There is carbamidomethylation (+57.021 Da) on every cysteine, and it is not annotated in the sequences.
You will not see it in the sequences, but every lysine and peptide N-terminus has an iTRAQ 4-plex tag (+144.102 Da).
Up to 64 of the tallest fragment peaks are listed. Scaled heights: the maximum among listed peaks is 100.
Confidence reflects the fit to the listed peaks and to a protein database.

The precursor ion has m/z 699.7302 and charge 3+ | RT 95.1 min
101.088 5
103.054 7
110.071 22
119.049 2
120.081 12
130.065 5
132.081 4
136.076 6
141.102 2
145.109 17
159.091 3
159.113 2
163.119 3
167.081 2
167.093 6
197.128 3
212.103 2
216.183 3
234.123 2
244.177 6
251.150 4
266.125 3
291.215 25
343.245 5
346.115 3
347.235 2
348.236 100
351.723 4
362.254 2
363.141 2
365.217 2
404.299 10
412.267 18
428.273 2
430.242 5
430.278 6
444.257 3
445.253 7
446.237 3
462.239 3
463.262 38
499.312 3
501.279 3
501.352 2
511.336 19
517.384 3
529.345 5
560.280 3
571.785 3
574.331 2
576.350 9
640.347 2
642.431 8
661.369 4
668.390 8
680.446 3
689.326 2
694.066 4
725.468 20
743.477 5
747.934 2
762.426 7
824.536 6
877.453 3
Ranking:
#1 VVSVLTVLHQDWLN(deam)GK - 99%
Molecular formula: C91[13C]6H157N23[15N]2O26 | Precursor error: -8.9 ppm | Matched intensity: 74% | Bond coverage: 13 of 15 | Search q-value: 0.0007 | Precursor neutral mass: 2096.169 Da
Explained peaks:
101.088 5 unassigned
103.054 7 unassigned
110.071 22 imm. H
119.049 2 unassigned
120.081 12 unassigned
130.065 5 unassigned
132.081 4 unassigned
136.076 6 unassigned
141.102 2 unassigned
145.109 17 whole tag
159.091 3 imm. W
159.113 2 unassigned
163.119 3 unassigned
167.081 2 unassigned
167.093 6 unassigned
197.128 3 unassigned
212.103 2 unassigned
216.183 3 a1
234.123 2 unassigned
244.177 6 b1
251.150 4 internal LH
266.125 3 internal HQ
291.215 25 y1
343.245 5 b2
346.115 3 unassigned
347.235 2 unassigned
348.236 100 y2
351.723 4 unassigned
362.254 2 unassigned
363.141 2 unassigned
365.217 2 unassigned
404.299 10 unassigned
412.267 18 b3-H2O
428.273 2 unassigned
430.242 5 unassigned
430.278 6 b3
444.257 3 unassigned
445.253 7 y3-H2O
446.237 3 y3-NH3
462.239 3 unassigned
463.262 38 y3
499.312 3 unassigned
501.279 3 unassigned
501.352 2 a4
511.336 19 b4-H2O
517.384 3 unassigned
529.345 5 b4
560.280 3 unassigned
571.785 3 y8^2
574.331 2 unassigned
576.350 9 y4
640.347 2 unassigned
642.431 8 b5
661.369 4 unassigned
668.390 8 b11^2
680.446 3 unassigned
689.326 2 unassigned
694.066 4 precursor-NH3^3
725.468 20 b6-H2O
743.477 5 b6
747.934 2 unassigned
762.426 7 y5
824.536 6 b7-H2O
877.453 3 y6

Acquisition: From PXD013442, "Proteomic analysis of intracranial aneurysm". Taxon: Homo sapiens. Conditions of this sample: material: brain vessel tissue; groups in itraq mix: control and three intracranial aneurysm subgroups (pooled). Proteins were proteolysed with trypsin. Mass spectrometer: LTQ Orbitrap. Fragmentation method: HCD.